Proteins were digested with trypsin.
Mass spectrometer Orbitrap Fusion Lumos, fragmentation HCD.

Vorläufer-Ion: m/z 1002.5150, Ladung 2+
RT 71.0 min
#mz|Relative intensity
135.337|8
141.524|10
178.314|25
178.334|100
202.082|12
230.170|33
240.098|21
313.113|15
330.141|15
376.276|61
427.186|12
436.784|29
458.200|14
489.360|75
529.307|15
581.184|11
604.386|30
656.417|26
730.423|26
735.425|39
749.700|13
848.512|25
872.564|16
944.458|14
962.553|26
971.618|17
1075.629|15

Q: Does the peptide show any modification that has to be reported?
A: Reportable modification: yes; a TMT 6/10/11-plex tag on K15.

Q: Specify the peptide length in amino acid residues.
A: Peptide length = 15 residues.

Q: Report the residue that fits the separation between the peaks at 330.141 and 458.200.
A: The gap is 128.059, which matches glutamine (Q), residue mass 128.059.

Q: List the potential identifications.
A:
- SNQQLENDLNLMDIK[+229.1629] | 99%

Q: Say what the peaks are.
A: 376.28 [y1 +K[+229.1629]], 489.36 [y2 +I], 604.39 [y3 +D], 735.43 [y4 +M], 848.51 [y5 +L], 962.55 [y6 +N], 1075.63 [y7 +L], 202.08 [b2 +SN], 330.14 [b3 +Q], 458.20 [b4 +Q], 313.11 [b3-NH3], 230.17 [whole tag]

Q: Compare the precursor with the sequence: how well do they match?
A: The deviation from the calculated m/z of 1002.5171 is -2.1 ppm.

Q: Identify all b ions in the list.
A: b2, b3 and b4.

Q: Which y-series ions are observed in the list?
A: y1, y2, y3, y4, y5, y6 and y7.

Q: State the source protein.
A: Ras GTPase-activating-like protein IQGAP1 (IQGAP1, P46940), residues 902 to 916.